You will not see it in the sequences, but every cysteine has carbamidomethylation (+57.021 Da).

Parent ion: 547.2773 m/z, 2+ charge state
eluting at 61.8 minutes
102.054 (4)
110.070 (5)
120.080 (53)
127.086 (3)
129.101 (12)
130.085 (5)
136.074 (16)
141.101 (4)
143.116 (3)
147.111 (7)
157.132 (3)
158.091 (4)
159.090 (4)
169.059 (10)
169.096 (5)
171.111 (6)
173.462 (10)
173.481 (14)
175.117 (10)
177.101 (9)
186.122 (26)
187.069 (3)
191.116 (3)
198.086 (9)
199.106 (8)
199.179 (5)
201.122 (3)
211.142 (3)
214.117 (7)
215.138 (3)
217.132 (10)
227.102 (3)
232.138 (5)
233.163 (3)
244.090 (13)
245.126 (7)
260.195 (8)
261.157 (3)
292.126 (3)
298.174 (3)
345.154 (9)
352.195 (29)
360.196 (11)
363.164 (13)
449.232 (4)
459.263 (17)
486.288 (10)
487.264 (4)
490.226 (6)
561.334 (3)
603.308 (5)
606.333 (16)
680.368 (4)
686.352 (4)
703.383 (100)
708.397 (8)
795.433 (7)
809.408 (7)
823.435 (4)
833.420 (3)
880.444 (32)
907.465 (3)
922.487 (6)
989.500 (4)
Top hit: EGGFPFVQGR
Estimated probability: 0.99
Monoisotopic mass: 1092.5352 Da
Bond coverage: 8 of 9
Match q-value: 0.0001
From protein: Galectin (ROHU_030603, A0A498LH57)
Position in protein: 317-326
Taxon: Labeo rohita
Residues the ladder does not order: E1-G2
Matched peaks: 102.054 a1 | 120.080 Imm-F | 158.091 y1-NH3 | 169.059 b2-H2O | 175.117 y1 | 187.069 b2 | 217.132 internal FP-CO | 232.138 y2 | 244.090 b3 | 245.126 internal FP | 352.195 y6 2+ | 360.196 y3 | 459.263 y4 | 606.333 y5 | 686.352 y6-NH3 | 703.383 y6 | 833.420 y7-NH3 | 907.465 y8

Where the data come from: The analysed material came from Labeo rohita. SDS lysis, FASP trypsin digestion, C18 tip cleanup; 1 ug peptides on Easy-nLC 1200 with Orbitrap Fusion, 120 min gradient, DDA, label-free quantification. Conditions of this sample: material: intestine tissue; treatment: vehicle (PBS injection); time: 48 hours post infection. Enzymatic digestion was performed using trypsin. MS instrument: Orbitrap Fusion | fragmentation: HCD.